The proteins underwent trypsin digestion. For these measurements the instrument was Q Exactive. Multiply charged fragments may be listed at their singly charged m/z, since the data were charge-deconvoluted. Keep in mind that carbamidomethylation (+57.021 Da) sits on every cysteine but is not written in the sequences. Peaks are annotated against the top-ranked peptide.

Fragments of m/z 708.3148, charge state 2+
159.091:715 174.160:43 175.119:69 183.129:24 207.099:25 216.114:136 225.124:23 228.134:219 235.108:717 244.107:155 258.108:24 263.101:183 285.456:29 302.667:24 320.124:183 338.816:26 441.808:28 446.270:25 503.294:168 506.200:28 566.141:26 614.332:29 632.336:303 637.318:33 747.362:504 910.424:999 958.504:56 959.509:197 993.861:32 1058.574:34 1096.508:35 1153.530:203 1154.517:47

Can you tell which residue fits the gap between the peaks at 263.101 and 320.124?
Observed 57.023, residue mass 57.021, matched to glycine (G).

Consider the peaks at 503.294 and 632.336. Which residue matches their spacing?
A residue mass of 129.043, that of glutamate (E), matches the observed gap of 129.042.

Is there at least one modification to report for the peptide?
No modification to report.

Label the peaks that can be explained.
{"immonium W": 159.09, "y1": 175.12, "GW-CO internal": 216.11, "a2": 235.11, "GW internal": 244.11, "b2": 263.10, "b3": 320.12, "y4": 503.29, "b4": 506.20, "y5-H2O": 614.33, "y5": 632.34, "y6": 747.36, "y7": 910.42, "y8": 1096.51, "y9": 1153.53}

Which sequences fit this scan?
{"DFGWYDESIQR": 0.99}